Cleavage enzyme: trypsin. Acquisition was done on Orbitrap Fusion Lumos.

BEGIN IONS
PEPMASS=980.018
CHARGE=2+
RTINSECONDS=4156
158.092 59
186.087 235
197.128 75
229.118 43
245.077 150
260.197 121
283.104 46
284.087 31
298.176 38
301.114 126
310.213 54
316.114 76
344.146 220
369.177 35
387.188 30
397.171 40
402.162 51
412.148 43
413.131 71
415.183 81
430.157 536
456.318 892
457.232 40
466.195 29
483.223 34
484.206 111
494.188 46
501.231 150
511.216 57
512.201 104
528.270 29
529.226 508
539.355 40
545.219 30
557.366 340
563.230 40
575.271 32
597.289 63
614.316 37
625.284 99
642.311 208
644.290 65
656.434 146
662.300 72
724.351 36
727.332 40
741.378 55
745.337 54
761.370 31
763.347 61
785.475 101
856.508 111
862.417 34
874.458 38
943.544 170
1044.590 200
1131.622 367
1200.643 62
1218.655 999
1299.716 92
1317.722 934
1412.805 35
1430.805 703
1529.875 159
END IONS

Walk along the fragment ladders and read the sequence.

The 2+ precursor at m/z 980.018 corresponds to a neutral mass of 1958.021 Da.

y series, C-terminal residue first, counted from water plus a proton (19.018):
y2 260.197: +241.179 = a mass that would fit K + L/I
y4 456.318: +196.121 = a mass that would fit P + V
y5 557.366: +101.048 = T
y6 656.434: +99.068 = V
y7 785.475: +129.041 = E
y8 856.508: +71.033 = A
y9 943.544: +87.036 = S
y10 1044.590: +101.046 = T
y11 1131.622: +87.032 = S
y12 1218.655: +87.033 = S
y13 1317.722: +99.067 = V
y14 1430.805: +113.083 = L/I
y15 1529.875: +99.070 = V
Step from the final y ion to the whole peptide (MH+): 429.15 = a gap, left open

b ladder, starting at 1.007 for a proton, read from the N-terminus:
b2 186.087: +185.080 = a mass that would fit A + N, or G + Q
b3 301.114: +115.027 = D
b4 430.157: +129.043 = E
b5 529.226: +99.069 = V
b6 642.311: +113.085 = L/I
b7 741.378: +99.067 = V

Result: [185.080]DEVLVSSTSAEVT[196.121][241.179], incomplete where a mass is shown. I and L are not distinguished.

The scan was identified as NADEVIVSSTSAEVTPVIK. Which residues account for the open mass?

- NA: calculated 185.080, observed 185.080
- PV: calculated 196.121, observed 196.121
- IK: calculated 241.179, observed 241.179
Calculated mass 1958.021 Da; observed 1958.021 Da.

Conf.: very strong, 99%
Annotated peaks: 158.092 = a2, 186.087 = b2, 197.128 = internal PV, 229.118 = internal EV, 245.077 = internal DE, 260.197 = y2, 283.104 = b3-18, 284.087 = b3-17, 298.176 = internal VTP, 301.114 = b3, 310.213 = internal PVI, 316.114 = internal ADE, 344.146 = internal DEV, 387.188 = internal SAEV, 402.162 = a4, 412.148 = b4-18, 413.131 = b4-17, 415.183 = internal ADEV, 430.157 = b4, 456.318 = y4, 457.232 = internal DEVI, 501.231 = a5, 511.216 = b5-18, 512.201 = b5-17, 529.226 = b5, 539.355 = y5-18, 557.366 = y5, 614.316 = a6, 625.284 = b6-17, 642.311 = b6, 656.434 = y6, 724.351 = b7-17, 741.378 = b7, 785.475 = y7, 856.508 = y8, 943.544 = y9, 1044.590 = y10, 1131.622 = y11, 1200.643 = y12-18, 1218.655 = y12, 1299.716 = y13-18, 1317.722 = y13, 1412.805 = y14-18, 1430.805 = y14, 1529.875 = y15